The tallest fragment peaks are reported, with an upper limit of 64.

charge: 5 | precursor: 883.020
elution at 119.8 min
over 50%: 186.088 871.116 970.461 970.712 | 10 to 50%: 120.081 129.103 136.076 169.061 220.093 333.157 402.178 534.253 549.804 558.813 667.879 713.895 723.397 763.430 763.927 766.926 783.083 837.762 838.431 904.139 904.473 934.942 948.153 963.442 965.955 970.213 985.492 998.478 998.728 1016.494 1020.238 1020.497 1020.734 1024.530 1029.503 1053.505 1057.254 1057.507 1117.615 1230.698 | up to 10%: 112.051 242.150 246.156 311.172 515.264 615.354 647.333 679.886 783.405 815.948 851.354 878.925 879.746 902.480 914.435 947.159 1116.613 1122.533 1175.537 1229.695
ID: ANFSLPEKC(cam)DYMDEVTYGELEKEEAQPIVTKYKEEAR via the M+1 peak 90%
Elemental formula: C193H297N47O67S2; Bond coverage: 9 of 36; Organism: Homo sapiens; Precursor neutral mass: 4410.064 Da (M+1 peak); Residues the ladder does not order: A1-N2, S4-M12, T16-Y17, G18-E24, A25-E35, A36-R37
Fragment annotation: 186.088 = b2 | 871.116 = y22^3+ | 985.492 = y25^3+ | 904.473 = y23^3+ iso1 | 136.076 = Imm-Y | 120.081 = Imm-F | 402.178 = b4-H2O | 766.926 = y13^2+ | 169.061 = b2-NH3 | 904.139 = y23^3+ | 783.083 = y20^3+ | 333.157 = b3 | 246.156 = y2 | 515.264 = b5-H2O | 947.159 = y24^3+

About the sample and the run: The sample is from Homo sapiens. Recorded for this sample: strain: K562; material: nuclear fraction; extract: total protein; method: nanoLC-MS/MS Q Exactive Plus, data-dependent. Protein digestion was performed with trypsin. MS/MS fragmentation: HCD.